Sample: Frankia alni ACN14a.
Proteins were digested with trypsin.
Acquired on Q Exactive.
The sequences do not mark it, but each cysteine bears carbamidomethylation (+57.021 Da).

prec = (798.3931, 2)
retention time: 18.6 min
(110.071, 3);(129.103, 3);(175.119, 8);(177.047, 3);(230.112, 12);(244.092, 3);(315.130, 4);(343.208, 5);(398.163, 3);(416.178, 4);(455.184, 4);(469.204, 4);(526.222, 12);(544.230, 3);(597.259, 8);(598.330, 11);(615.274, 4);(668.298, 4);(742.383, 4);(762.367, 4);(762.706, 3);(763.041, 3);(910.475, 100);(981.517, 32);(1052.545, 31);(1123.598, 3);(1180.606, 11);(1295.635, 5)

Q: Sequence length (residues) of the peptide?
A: Residue count: 19.

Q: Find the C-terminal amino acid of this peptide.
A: Arginine, written R.

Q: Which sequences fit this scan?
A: TAGADGAAAPAGSPGTPAR (0.99)

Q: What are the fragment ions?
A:
910.475 y10
981.517 y11
1052.545 y12
526.222 b7-H2O
230.112 b3
1180.606 y14
598.330 y6
597.259 b8-H2O
175.119 y1
1295.635 y15
343.208 y3
455.184 b6-H2O
668.298 b9-H2O
315.130 int AGAD
416.178 b5
615.274 b8
742.383 y8
544.230 b7
398.163 b5-H2O
244.092 int GAD
1123.598 y13

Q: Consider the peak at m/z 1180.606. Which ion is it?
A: The peak at m/z 1180.606 is assigned to y14, which represents the last 14 residues (GAAAPAGSPGTPAR), charge 1+.

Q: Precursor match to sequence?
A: Error +1.1 ppm vs. calculated m/z 798.3922.

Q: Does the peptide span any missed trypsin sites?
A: No missed cleavages.

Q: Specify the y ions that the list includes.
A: y1, y3, y6, y8, y10, y11, y12, y13, y14 and y15.